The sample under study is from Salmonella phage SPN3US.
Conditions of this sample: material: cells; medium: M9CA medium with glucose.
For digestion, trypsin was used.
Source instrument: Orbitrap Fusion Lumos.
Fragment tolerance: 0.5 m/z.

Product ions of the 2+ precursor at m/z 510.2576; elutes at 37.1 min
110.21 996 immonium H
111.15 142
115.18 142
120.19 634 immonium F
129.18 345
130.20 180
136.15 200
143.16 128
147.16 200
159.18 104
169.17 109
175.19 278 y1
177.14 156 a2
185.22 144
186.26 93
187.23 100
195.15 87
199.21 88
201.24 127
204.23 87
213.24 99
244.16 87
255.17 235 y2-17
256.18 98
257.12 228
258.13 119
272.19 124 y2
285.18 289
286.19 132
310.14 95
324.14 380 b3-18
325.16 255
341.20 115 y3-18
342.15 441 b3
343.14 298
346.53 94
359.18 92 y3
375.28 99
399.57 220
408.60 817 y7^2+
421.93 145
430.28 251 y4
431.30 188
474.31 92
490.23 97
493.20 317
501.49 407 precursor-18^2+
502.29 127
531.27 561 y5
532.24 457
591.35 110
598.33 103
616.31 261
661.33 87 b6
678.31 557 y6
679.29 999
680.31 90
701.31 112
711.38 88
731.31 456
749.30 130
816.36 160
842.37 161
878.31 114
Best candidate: GFHFTASPR
Posterior probability: 99%
Modified residues: none
Chemical formula: C47H66N14O12
Error: +2.1 ppm
Protein: Uncharacterized protein (SPN3US_0115, G5DEK8)
Order taken from the database: G1-F2